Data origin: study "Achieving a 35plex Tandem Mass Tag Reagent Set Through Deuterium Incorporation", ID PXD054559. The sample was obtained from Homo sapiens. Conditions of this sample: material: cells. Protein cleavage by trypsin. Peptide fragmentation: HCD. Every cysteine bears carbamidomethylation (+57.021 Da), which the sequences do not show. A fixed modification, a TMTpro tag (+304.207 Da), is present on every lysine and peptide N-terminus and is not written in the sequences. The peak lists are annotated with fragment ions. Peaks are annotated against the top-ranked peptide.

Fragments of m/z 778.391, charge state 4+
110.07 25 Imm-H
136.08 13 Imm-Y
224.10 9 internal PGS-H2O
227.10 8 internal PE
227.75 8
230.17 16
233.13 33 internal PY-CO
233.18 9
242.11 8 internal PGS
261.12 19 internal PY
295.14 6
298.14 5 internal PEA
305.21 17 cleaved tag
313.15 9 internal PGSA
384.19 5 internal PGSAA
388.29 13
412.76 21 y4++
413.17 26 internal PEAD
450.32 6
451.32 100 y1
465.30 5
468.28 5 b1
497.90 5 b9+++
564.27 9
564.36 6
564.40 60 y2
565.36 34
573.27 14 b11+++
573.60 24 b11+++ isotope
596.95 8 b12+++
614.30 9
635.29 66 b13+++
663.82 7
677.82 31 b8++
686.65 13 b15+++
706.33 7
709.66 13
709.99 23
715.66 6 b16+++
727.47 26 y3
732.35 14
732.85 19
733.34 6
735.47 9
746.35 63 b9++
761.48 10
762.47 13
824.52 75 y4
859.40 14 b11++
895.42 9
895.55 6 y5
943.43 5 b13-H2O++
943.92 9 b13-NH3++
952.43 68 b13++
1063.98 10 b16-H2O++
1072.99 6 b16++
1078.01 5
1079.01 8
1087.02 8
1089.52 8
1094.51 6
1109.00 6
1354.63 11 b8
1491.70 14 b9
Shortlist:
1. YCRPESQEHPEADPGSAAPYLK (0.99)
Calculated mass: 3109.5424 Da | Bonds covered: 13 of 21 | From protein: Signal transducer and activator of transcription 3 (STAT3, P40763) | Protein positions: 686-707 | Measured neutral mass: 3109.535 Da | Order not shown by the fragments: C2-E8, P10-E11, P14-G15